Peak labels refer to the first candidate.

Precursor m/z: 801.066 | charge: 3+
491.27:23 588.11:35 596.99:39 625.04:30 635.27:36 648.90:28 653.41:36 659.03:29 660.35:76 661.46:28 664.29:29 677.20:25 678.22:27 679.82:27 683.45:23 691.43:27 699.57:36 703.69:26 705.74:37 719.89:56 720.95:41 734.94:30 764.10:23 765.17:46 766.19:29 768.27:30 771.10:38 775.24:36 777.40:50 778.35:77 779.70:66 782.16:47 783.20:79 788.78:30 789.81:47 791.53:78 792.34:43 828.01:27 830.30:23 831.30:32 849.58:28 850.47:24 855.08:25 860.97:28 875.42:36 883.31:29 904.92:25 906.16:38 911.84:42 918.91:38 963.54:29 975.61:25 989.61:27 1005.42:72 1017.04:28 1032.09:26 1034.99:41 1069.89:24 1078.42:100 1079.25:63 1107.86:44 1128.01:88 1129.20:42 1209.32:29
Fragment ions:
664.29: y6
778.35: y7 +N
963.54: y9 +NA
1078.42: y10 +D
648.90: y12^2 +SM
777.40: b7
596.99: b11^2
719.89: b13^2 +MD
904.92: b17^2
1005.42: b19^2 +EA
1128.01: b21^2 +FV
1079.25: y10 iso1
Call: ALHTIIQEQASMDNANAEAFVK
Match confidence: 0.99
PTMs: none
Theoretical neutral mass: 2400.1744 Da
Bond coverage: 10 of 21
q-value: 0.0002
Protein: NADPH--cytochrome P450 reductase (KP509_14G071500, A0A8T2T936)
Position in protein: 649-670
Organism: Ceratopteris richardii

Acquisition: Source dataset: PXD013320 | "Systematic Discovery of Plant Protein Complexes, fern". The material is from Ceratopteris richardii. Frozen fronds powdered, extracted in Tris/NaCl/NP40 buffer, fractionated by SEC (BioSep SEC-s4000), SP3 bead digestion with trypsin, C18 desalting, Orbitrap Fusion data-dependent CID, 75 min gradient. Experimental condition: run type: fraction series; material: frond extract; extract: native extract, size exclusion chromatography. The digesting enzyme was trypsin. Tandem mass spectra were obtained on Orbitrap Fusion. Fragment m/z values are accurate only to about 0.5.